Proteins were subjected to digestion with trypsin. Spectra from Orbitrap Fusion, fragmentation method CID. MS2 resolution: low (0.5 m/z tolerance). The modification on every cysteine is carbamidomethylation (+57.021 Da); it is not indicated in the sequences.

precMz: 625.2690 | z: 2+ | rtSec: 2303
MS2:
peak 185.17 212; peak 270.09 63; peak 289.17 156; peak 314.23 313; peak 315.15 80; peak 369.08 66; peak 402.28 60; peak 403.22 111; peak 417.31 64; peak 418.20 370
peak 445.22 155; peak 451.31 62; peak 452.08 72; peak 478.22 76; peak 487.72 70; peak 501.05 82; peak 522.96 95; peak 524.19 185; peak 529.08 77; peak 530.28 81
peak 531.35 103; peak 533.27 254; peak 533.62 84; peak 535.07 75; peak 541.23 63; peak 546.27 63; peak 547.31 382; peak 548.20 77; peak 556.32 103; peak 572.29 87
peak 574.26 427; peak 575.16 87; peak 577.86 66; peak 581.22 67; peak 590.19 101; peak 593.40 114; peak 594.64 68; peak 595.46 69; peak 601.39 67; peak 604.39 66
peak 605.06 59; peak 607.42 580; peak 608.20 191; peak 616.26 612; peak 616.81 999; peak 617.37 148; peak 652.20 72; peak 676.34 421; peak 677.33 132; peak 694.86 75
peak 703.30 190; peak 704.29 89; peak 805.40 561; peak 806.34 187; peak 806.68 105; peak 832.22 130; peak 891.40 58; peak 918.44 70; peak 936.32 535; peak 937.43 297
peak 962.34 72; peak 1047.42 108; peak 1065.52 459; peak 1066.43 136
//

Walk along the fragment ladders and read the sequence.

Neutral mass 1248.523 Da (precursor m/z 625.2690, 2+).

y ladder, starting at 19.018 for water plus a proton, read from the C-terminus:
y2 289.17: +270.15 = tentatively N + R, order unknown
y3 418.20: +129.03 = E
y4 547.31: +129.11 = E
y5 676.34: +129.03 = E
y6 805.40: +129.06 = E
y7 936.32: +130.92 = M
y8 1065.52: +129.20 = E
From the last y ion to the whole peptide (MH+): 184.01 = tentatively A + L/I, or P + S, order unknown

b series, reading in from the N-terminus, initial value a proton (1.007):
b2 185.17: +184.16 = tentatively A + L/I, or P + S, order unknown
b3 314.23: +129.06 = E
b4 445.22: +130.99 = M
b5 574.26: +129.04 = E
b6 703.30: +129.04 = E
b7 832.22: +128.92 = E
From the final b ion to the whole peptide (MH+ minus water): 399.30 = residues left unassigned

These steps get as far as [184.16 Da]EMEEEE[270.15 Da], leaving the gaps open.

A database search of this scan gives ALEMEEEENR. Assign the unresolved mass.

AL accounts for the 184.16 gap (calc. 184.121).
NR accounts for the 270.15 gap (calc. 270.144).
Its calculated mass is 1248.529 Da, and the precursor gives 1248.523.

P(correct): 0.99
Fragment ions:
* 289.17 = y2+
* 418.20 = y3+
* 547.31 = y4+
* 676.34 = y5+
* 805.40 = y6+
* 403.22 = y6++
* 936.32 = y7+
* 1065.52 = y8+
* 533.27 = y8++
* 185.17 = b2+
* 314.23 = b3+
* 445.22 = b4+
* 574.26 = b5+
* 703.30 = b6+
* 832.22 = b7+
* 530.28 = y4-NH3+
* 918.44 = y7-H2O+
* 524.19 = y8-H2O++
* 556.32 = b5-H2O+
* 417.31 = a4+
* 546.27 = a5+
* 1047.42 = y8-H2O+ or a9+
* 616.26 = prec-H2O++
* 548.20 = y4+ isotope
* 575.16 = b5+ isotope
* 677.33 = y5+ isotope
* 704.29 = b6+ isotope
* 806.34 = y6+ isotope
* 937.43 = y7+ isotope
* 1066.43 = y8+ isotope